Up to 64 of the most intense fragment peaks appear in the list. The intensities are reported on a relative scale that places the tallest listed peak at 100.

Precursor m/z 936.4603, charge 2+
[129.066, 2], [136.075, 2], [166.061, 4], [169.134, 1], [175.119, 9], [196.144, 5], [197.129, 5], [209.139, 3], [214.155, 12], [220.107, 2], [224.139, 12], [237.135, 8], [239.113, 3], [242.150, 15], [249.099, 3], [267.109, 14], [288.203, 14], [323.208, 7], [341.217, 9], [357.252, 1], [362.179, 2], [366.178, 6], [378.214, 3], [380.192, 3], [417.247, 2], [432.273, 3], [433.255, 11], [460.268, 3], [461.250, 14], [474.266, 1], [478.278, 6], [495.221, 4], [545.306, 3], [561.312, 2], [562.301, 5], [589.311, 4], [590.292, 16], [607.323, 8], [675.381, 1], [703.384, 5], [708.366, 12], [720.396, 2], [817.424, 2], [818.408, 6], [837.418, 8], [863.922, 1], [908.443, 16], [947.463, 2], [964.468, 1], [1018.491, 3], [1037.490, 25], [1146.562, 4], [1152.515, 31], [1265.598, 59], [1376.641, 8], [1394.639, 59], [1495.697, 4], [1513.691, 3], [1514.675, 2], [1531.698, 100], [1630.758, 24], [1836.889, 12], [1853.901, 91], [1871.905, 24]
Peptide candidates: {"QLVHELDEAEYQEIR": 0.99}
PTMs: none
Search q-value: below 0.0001
Organism: Rattus norvegicus
Order taken from the database: Q1-L2
Peak assignments:
[129.066, 2] "?", [136.075, 2] "Y immonium", [166.061, 4] "?", [169.134, 1] "?", [175.119, 9] "y1", [196.144, 5] "?", [197.129, 5] "?", [209.139, 3] "int(VH-CO)", [214.155, 12] "a2", [220.107, 2] "?", [224.139, 12] "b2-H2O", [237.135, 8] "int(VH)", [239.113, 3] "int(HE-CO)", [242.150, 15] "b2", [249.099, 3] "int(HE-H2O)", [267.109, 14] "int(HE)", [288.203, 14] "y2", [323.208, 7] "b3-H2O", [341.217, 9] "b3", [357.252, 1] "?", [362.179, 2] "int(HEL-H2O)", [366.178, 6] "int(VHE)", [378.214, 3] "?", [380.192, 3] "int(HEL)", [417.247, 2] "y3", [432.273, 3] "?", [433.255, 11] "?", [460.268, 3] "b4-H2O", [461.250, 14] "b4-NH3", [474.266, 1] "?", [478.278, 6] "b4", [495.221, 4] "int(HELD)", [545.306, 3] "y4", [561.312, 2] "?", [562.301, 5] "?", [589.311, 4] "b5-H2O", [590.292, 16] "b5-NH3", [607.323, 8] "b5", [675.381, 1] "?", [703.384, 5] "b6-NH3", [708.366, 12] "y5", [720.396, 2] "b6", [817.424, 2] "b7-H2O", [818.408, 6] "b7-NH3", [837.418, 8] "y6", [863.922, 1] "y14-NH3 2+", [908.443, 16] "y7", [947.463, 2] "?", [964.468, 1] "b8", [1018.491, 3] "b9-NH3", [1037.490, 25] "y8", [1146.562, 4] "?", [1152.515, 31] "y9", [1265.598, 59] "y10", [1376.641, 8] "y11-H2O", [1394.639, 59] "y11", [1495.697, 4] "?", [1513.691, 3] "y12-H2O", [1514.675, 2] "y12-NH3", [1531.698, 100] "y12", [1630.758, 24] "y13", [1836.889, 12] "?", [1853.901, 91] "?", [1871.905, 24] "precursor"

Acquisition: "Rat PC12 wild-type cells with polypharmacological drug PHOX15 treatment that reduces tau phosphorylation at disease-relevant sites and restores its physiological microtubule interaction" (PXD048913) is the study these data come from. Sample from Rattus norvegicus. Proteins were subjected to digestion with trypsin. Instrument = Q Exactive.